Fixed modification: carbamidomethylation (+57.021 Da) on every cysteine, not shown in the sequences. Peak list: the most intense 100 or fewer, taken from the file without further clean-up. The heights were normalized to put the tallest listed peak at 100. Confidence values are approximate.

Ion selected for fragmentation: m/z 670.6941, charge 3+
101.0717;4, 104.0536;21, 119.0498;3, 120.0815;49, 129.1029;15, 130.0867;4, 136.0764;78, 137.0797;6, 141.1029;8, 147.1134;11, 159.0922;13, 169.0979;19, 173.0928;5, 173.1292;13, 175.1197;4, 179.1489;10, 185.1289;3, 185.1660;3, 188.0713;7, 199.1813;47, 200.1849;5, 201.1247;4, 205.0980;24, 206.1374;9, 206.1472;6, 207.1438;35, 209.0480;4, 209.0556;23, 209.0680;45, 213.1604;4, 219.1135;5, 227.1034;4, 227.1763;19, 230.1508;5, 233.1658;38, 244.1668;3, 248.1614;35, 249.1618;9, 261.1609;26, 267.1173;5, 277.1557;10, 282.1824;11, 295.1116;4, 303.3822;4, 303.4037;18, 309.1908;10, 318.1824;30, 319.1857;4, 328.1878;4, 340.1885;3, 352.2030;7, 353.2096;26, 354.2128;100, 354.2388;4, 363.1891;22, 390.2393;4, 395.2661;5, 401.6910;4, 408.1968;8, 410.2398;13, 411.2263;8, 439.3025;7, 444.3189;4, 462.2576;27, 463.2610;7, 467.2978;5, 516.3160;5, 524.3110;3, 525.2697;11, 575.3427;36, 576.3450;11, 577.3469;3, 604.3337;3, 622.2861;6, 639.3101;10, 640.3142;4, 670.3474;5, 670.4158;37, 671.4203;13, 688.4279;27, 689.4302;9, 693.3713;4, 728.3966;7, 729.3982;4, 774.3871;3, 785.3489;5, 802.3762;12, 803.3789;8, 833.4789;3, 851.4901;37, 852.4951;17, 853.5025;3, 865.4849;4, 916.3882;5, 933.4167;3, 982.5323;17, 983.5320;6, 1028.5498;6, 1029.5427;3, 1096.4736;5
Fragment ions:
147.11: y1 +K
248.16: y2 +T
363.19: y3 +D
462.26: y4 +V
575.34: y5 +I
688.43: y6 +L
851.49: y7 +Y
982.53: y8 +M
227.18: b2 +IL
395.27: b4 +PA
865.48: b8
1028.55: b9 +Y
129.10: y1-H2O
130.09: y1-NH3
230.15: y2-H2O
173.09: y3-H2O++
833.48: y7-H2O
199.18: a2
282.18: internal LPA
328.19: internal IVD
390.24: internal YLI
408.20: internal MYL
410.24: internal PALQ
525.27: internal PALQD
639.31: internal PALQDN
101.07: Q immonium
104.05: M immonium
136.08: Y immonium
137.08: Y immonium isotope
200.18: a2 isotope
249.16: y2 isotope
463.26: y4 isotope
576.35: y5 isotope
577.35: y5 2nd isotope
640.31: internal PALQDN isotope
689.43: y6 isotope
852.50: y7 isotope
853.50: y7 2nd isotope
983.53: y8 isotope
First choice: ILPALQDNYMYLIVDTK
Match confidence: 99%
Other possibilities: nothing close
Molecular formula: C93H148N20O27S | Calculated mass: 2009.0544 Da | Error: +3.0 ppm | Share of listed intensity explained: 43% | Bond coverage: 11 of 16 | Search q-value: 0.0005 | Neutral mass: 2009.060 Da | Residues the ladder does not order: P3-A4, L5-N8

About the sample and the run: The sample material stems from Drosophila melanogaster. Protein digestion was performed with trypsin. Peptides were fragmented with HCD.